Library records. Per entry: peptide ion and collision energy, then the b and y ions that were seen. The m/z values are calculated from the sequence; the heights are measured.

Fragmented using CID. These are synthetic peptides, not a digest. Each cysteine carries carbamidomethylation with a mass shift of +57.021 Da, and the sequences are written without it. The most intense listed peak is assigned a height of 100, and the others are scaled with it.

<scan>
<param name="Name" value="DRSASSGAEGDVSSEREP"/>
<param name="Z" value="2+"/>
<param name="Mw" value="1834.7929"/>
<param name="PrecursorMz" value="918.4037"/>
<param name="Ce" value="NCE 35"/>
<mass>272.135 359.167 401.214 430.204 431.188 488.223 517.213 517.237 530.257 604.269 610.263 617.289 660.289 661.290 703.805 704.321 718.300 732.327 739.324 782.840 796.351 803.389 860.872 860.890 861.370 975.438 1033.418 1104.480 1132.487 1175.517 1219.519 1232.539 1306.551 1319.571 1406.603 1435.593 1477.640 1564.672</mass>
<ab>0.1 0.3 4.0 0.4 0.1 0.1 0.8 0.8 0.4 0.5 0.2 1.7 0.8 0.9 0.3 3.8 0.7 1.9 1.7 2.0 10.9 41.5 100.0 100.0 100.0 8.7 31.5 1.3 2.2 0.9 0.9 1.4 0.7 1.1 1.1 3.4 0.5 1.6</ab>
<annotation>"b2" "b3" "y3" "b4" "b9++" "y9++" "b11++" "b5" "y4" "b6" "b13++" "y5" "y13++" "b7" "y14++" "y6" "b15++" "b8" "y15++" "y16++" "b16++" "y7" "b17++" "y17++" "b9" "y9" "b11" "y10" "b12" "y11" "b13" "y12" "b14" "y13" "y14" "b15" "y15" "y16"</annotation>
</scan>

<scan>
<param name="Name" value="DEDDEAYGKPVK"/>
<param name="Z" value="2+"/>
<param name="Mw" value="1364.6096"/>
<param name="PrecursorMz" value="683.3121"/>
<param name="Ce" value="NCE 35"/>
<mass>245.077 246.181 343.234 346.211 360.104 446.250 471.329 475.131 503.764 512.199 528.350 561.277 604.173 610.259 625.799 675.210 691.414 762.451 838.274 891.493 895.295 1006.520 1023.390 1120.443 1121.547 1219.511</mass>
<ab>29.8 5.3 97.3 1.7 25.2 10.9 20.3 27.8 42.1 0.5 99.8 99.2 15.8 0.7 100.0 31.2 70.2 98.6 30.7 61.7 11.8 33.5 9.4 3.0 42.0 24.1</ab>
<annotation>"b2" "y2" "y3" "y6++" "b3" "y8++" "y4" "b4" "y9++" "b9++" "y5" "y10++" "b5" "b11++" "y11++" "b6" "y6" "y7" "b7" "y8" "b8" "y9" "b9" "b10" "y10" "b11"</annotation>
</scan>

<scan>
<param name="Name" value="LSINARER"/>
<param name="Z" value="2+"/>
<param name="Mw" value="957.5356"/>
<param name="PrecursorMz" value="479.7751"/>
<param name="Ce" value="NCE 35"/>
<mass>175.119 201.123 266.154 304.162 323.175 328.198 379.717 423.233 428.250 460.263 499.287 531.300 645.343 655.389 758.427 784.431 845.459</mass>
<ab>71.7 21.3 6.3 21.5 15.1 1.9 55.1 73.5 13.1 8.3 3.2 11.5 25.8 24.0 9.7 100.0 5.1</ab>
<annotation>"y1" "b2" "y4++" "y2" "y5++" "b6++" "y6++" "y7++" "b4" "y3" "b5" "y4" "y5" "b6" "y6" "b7" "y7"</annotation>
</scan>

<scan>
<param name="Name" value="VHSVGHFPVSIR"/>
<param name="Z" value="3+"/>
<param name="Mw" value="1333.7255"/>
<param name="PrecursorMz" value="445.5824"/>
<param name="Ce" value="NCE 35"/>
<mass>144.605 162.587 175.119 212.121 237.135 237.655 286.182 288.203 324.167 375.235 423.235 428.245 431.222 456.756 474.303 480.257 480.756 506.290 524.272 549.806 571.356 617.315 618.336 718.425 764.384 855.484 912.505 960.505 1011.573 1047.537</mass>
<ab>0.1 0.1 1.1 0.1 27.8 27.8 51.9 1.0 2.5 10.3 0.7 4.5 1.7 3.8 7.0 2.1 2.1 4.9 0.5 72.6 100.0 26.7 12.3 6.8 10.4 0.1 0.5 0.1 0.1 0.1</ab>
<annotation>"y2++" "b3++" "y1" "b4++" "b2" "y4++" "y5++" "y2" "b3" "y3" "b4" "y7++" "b8++" "y8++" "y4" "b5" "b9++" "y9++" "b10++" "y10++" "y5" "b6" "y11++" "y6" "b7" "y7" "y8" "b9" "y9" "b10"</annotation>
</scan>

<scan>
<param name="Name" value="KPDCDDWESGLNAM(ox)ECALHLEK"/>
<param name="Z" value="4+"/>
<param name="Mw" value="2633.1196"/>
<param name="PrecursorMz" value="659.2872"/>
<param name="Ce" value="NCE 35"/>
<mass>195.123 226.155 237.478 251.110 276.155 308.623 320.195 341.182 366.137 389.239 406.527 435.729 444.541 459.177 482.236 500.250 501.213 501.243 523.698 526.298 530.253 567.214 573.268 573.768 595.725 609.286 616.240 635.294 639.382 652.267 666.308 673.636 709.288 710.420 722.850 731.266 744.807 749.303 751.361 765.322 786.998 794.877 803.665 818.324 830.012 836.016 859.398 870.450 917.346 952.438 962.861 998.380 999.493 1046.388 1054.922 1067.464 1133.420 1146.528 1147.480 1190.442 1217.565 1331.608</mass>
<ab>0.1 1.6 0.2 0.2 1.1 0.4 0.1 1.1 1.9 1.1 0.3 1.0 2.2 11.6 1.8 1.7 4.1 4.1 13.5 2.6 20.4 12.5 5.1 5.1 6.4 6.9 3.8 8.2 5.1 1.2 6.5 1.0 1.6 1.2 16.4 13.0 1.1 0.8 34.9 1.0 2.8 100.0 3.1 1.3 6.1 2.0 25.5 1.3 12.9 1.4 0.2 0.5 0.7 5.1 0.5 0.2 0.5 0.3 0.4 0.4 0.1 0.1</ab>
<annotation>"y3++" "b2" "y6+++" "b4++" "y2" "b5++" "y5++" "b3" "b6++" "y3" "y10+++" "y7++" "y11+++" "b7++" "y12+++" "y8++" "b4" "y13+++" "b8++" "y4" "y14+++" "b9++" "y15+++" "y9++" "b10++" "y10++" "b5" "y16+++" "y5" "b11++" "y11++" "y17+++" "b12++" "y6" "y12++" "b6" "b13++" "b19+++" "y13++" "y19+++" "b20+++" "y14++" "y20+++" "b14++" "b21+++" "y21+++" "y15++" "y7" "b7" "y16++" "b16++" "b17++" "y8" "b8" "b18++" "y18++" "b9" "y9" "y19++" "b10" "y10" "y11"</annotation>
</scan>

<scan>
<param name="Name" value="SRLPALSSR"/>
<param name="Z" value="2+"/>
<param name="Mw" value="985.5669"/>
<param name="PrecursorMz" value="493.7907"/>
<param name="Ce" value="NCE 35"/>
<mass>175.119 231.637 244.140 262.151 263.161 267.156 315.682 319.703 349.183 357.224 363.219 372.224 450.275 454.277 462.267 525.314 533.304 630.357 638.398 725.430 743.441 812.462</mass>
<ab>19.2 0.2 27.2 3.1 0.9 0.3 13.1 1.3 9.4 9.3 1.8 8.0 6.7 5.3 8.3 11.1 15.7 100.0 29.7 19.1 68.4 17.9</ab>
<annotation>"y1" "y4++" "b2" "y2" "b5++" "y5++" "y6++" "b6++" "y3" "b3" "b7++" "y7++" "y8++" "b4" "y4" "b5" "y5" "y6" "b6" "b7" "y7" "b8"</annotation>
</scan>

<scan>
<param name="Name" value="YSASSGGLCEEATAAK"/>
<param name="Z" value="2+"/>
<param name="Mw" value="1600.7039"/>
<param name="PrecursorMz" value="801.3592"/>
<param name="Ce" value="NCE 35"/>
<mass>251.103 289.187 322.140 390.235 409.172 440.197 461.272 496.204 525.250 553.225 553.761 590.314 597.277 610.247 640.793 676.312 719.357 719.828 723.331 879.388 883.361 992.472 1012.404 1049.493 1106.515 1141.447 1193.547 1212.484 1280.579 1313.531 1351.616 1384.568 1438.648 1455.606</mass>
<ab>3.6 7.4 2.4 14.9 8.0 2.3 13.5 3.3 3.6 6.1 6.1 14.6 14.2 3.2 18.6 25.4 34.4 34.4 9.7 83.8 5.1 23.0 4.8 50.3 100.0 6.4 71.2 6.3 56.7 7.0 11.7 7.0 4.0 6.9</ab>
<annotation>"b2" "y3" "b3" "y4" "b4" "y8++" "y5" "b5" "y10++" "b6" "y11++" "y6" "y12++" "b7" "y13++" "y14++" "y7" "y15++" "b8" "y8" "b9" "y9" "b10" "y10" "y11" "b11" "y12" "b12" "y13" "b13" "y14" "b14" "y15" "b15"</annotation>
</scan>

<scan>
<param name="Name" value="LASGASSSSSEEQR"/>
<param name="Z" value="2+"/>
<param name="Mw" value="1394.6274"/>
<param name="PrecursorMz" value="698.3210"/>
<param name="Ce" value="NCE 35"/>
<mass>272.160 303.178 329.182 400.219 432.220 455.199 487.251 498.715 534.234 561.263 562.744 574.283 606.260 641.779 648.295 661.315 735.327 748.347 822.359 835.379 909.391 964.422 996.423 1067.460 1093.464 1124.481 1211.513 1221.523 1282.551</mass>
<ab>3.2 16.5 3.1 16.4 19.3 0.5 9.5 4.2 2.9 16.7 6.4 10.9 100.0 12.0 37.0 7.9 57.0 5.5 63.1 3.5 71.1 8.0 96.1 13.9 7.5 14.8 17.5 7.6 0.3</ab>
<annotation>"b3" "y2" "b4" "b5" "y3" "y8++" "b6" "y9++" "y10++" "y4" "y11++" "b7" "y12++" "y13++" "y5" "b8" "y6" "b9" "y7" "b10" "y8" "b11" "y9" "y10" "b12" "y11" "y12" "b13" "y13"</annotation>
</scan>

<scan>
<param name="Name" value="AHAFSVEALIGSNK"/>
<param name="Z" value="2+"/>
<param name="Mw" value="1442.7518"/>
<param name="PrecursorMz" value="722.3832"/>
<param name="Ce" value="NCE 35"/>
<mass>209.103 261.156 280.140 348.188 405.209 407.198 416.232 427.209 463.740 509.282 514.241 518.293 520.282 582.817 592.309 613.309 618.335 631.377 649.330 686.865 702.414 742.352 813.389 831.457 926.473 930.525 1017.557 1039.557 1096.579 1164.626 1183.611 1235.663 1297.654 1372.722</mass>
<ab>11.7 1.2 23.9 4.9 21.9 0.8 0.2 10.6 1.1 0.8 14.5 17.3 2.9 2.0 2.1 30.3 1.8 12.1 2.1 23.4 23.4 11.7 17.2 56.8 22.1 32.1 49.3 37.7 10.2 66.5 5.9 100.0 3.1 0.1</ab>
<annotation>"b2" "y2" "b3" "y3" "y4" "b8++" "y8++" "b4" "b9++" "y10++" "b5" "y5" "b10++" "y11++" "b12++" "b6" "y12++" "y6" "b13++" "y13++" "y7" "b7" "b8" "y8" "b9" "y9" "y10" "b10" "b11" "y11" "b12" "y12" "b13" "y13"</annotation>
</scan>

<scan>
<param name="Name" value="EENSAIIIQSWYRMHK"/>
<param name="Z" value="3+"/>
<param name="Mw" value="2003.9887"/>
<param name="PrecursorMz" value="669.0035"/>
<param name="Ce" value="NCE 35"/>
<mass>259.092 284.172 286.160 367.692 415.212 460.732 504.248 531.205 568.277 571.313 624.819 644.289 681.361 734.377 737.903 757.373 773.422 795.899 816.938 861.419 870.457 873.959 920.456 929.949 938.480 998.515 1007.488 1085.547 1135.547 1590.791</mass>
<ab>1.4 0.9 0.4 0.5 0.8 1.8 5.9 1.6 18.7 0.6 44.2 2.8 100.0 1.2 97.7 0.6 52.5 1.3 20.0 0.2 1.2 20.5 2.5 1.0 2.0 0.1 0.8 0.3 0.5 0.1</ab>
<annotation>"b2" "y2" "y4++" "y5++" "y3" "y6++" "y7++" "b5" "y8++" "y4" "y9++" "b6" "y10++" "y5" "y11++" "b7" "y12++" "b13++" "y13++" "b14++" "b8" "y14++" "y6" "b15++" "y15++" "b9" "y7" "b10" "y8" "b13"</annotation>
</scan>

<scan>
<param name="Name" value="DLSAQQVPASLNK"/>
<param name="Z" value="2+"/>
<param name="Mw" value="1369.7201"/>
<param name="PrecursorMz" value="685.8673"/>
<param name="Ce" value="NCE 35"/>
<mass>229.118 261.156 315.184 316.150 374.240 387.187 428.748 461.272 492.777 515.246 528.296 532.309 571.812 628.354 629.362 643.305 728.430 742.373 839.426 856.489 910.463 984.547 997.495 1055.584 1110.579 1142.616 1224.622</mass>
<ab>1.9 4.2 0.3 2.5 3.9 2.4 0.2 6.8 3.4 6.1 6.3 1.8 23.3 2.0 100.0 11.9 20.7 55.9 2.3 16.0 5.9 13.0 4.2 4.6 8.4 3.6 3.2</ab>
<annotation>"b2" "y2" "y6++" "b3" "y3" "b4" "y8++" "y4" "y9++" "b5" "y10++" "y5" "y11++" "y12++" "y6" "b6" "y7" "b7" "b8" "y8" "b9" "y9" "b10" "y10" "b11" "y11" "b12"</annotation>
</scan>

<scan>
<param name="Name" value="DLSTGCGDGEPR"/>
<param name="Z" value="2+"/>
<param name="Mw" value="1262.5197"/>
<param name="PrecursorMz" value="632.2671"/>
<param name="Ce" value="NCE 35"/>
<mass>229.118 272.172 315.646 316.150 395.661 401.214 417.198 424.172 458.236 474.219 474.696 518.212 573.263 574.754 691.272 790.315 806.299 847.336 863.320 948.384 992.363 1035.416 1089.415</mass>
<ab>15.8 72.4 1.6 14.8 2.6 9.7 2.8 4.1 37.1 16.6 16.6 100.0 7.1 7.7 2.9 26.5 14.7 61.4 6.2 42.3 49.7 49.8 2.0</ab>
<annotation>"b2" "y2" "y6++" "b3" "y7++" "y3" "b4" "y8++" "y4" "b5" "y9++" "y10++" "y5" "y11++" "b7" "y7" "b8" "y8" "b9" "y9" "b10" "y10" "b11"</annotation>
</scan>